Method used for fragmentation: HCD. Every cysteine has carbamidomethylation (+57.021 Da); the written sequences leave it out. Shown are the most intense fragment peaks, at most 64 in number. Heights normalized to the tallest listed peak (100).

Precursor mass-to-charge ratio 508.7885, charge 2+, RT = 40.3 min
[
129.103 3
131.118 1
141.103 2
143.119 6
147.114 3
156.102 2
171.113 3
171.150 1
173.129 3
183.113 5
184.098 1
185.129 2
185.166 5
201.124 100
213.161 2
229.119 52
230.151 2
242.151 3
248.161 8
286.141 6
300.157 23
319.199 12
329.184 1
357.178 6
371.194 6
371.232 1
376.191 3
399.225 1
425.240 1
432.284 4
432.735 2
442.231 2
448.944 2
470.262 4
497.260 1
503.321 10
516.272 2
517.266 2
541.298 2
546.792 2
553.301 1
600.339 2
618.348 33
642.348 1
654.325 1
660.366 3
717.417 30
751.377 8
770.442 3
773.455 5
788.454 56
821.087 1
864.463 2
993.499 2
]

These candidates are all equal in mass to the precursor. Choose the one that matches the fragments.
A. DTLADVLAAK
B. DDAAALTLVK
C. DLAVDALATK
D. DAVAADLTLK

C

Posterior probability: 0.99
What each peak is: y1-H2O 129.103 | int AV-CO 143.119 | y1 147.114 | int AV 171.113 | int LA 185.129 | a2 201.124 | b2 229.119 | y2-H2O 230.151 | y2 248.161 | int AVD 286.141 | b3 300.157 | y3 319.199 | int AVDA 357.178 | int DALA 371.194 | a4 371.232 | b4 399.225 | y4 432.284 | y5 503.321 | y6-H2O 600.339 | y6 618.348 | y7 717.417 | y8-H2O 770.442 | y8 788.454